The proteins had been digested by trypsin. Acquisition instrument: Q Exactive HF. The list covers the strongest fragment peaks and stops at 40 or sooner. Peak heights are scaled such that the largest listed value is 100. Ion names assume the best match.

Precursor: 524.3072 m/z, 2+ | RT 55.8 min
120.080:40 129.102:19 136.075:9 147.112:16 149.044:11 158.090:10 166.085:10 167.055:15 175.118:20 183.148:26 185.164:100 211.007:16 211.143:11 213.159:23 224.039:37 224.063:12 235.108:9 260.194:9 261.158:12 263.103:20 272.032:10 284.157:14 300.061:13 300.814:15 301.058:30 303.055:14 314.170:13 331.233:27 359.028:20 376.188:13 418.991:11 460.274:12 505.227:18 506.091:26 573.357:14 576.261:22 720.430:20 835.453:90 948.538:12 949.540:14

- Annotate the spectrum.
  147.112 y1 +K, 260.194 y2 +L, 331.233 y3 +A, 460.274 y4 +E, 573.357 y5 +L, 720.430 y6 +F, 835.453 y7 +D, 948.538 y8 +L, 213.159 b2 +VL, 129.102 y1-H2O, 185.164 a2, 235.108 internal DF-CO, 261.158 internal FL, 263.103 internal DF, 314.170 internal LEA, 376.188 internal LDF, 505.227 internal DFLE, 120.080 F immonium, 949.540 y8 13C

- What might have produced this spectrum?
  VLDFLEALK 99%

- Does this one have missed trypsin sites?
  Missed sites: 0.

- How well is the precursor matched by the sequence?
  Computed m/z 524.3079, giving -1.3 ppm error.

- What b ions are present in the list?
  b2.

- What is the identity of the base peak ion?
  That peak, m/z 185.164, is a2: the first 2 residues (VL), charge 1+, minus CO.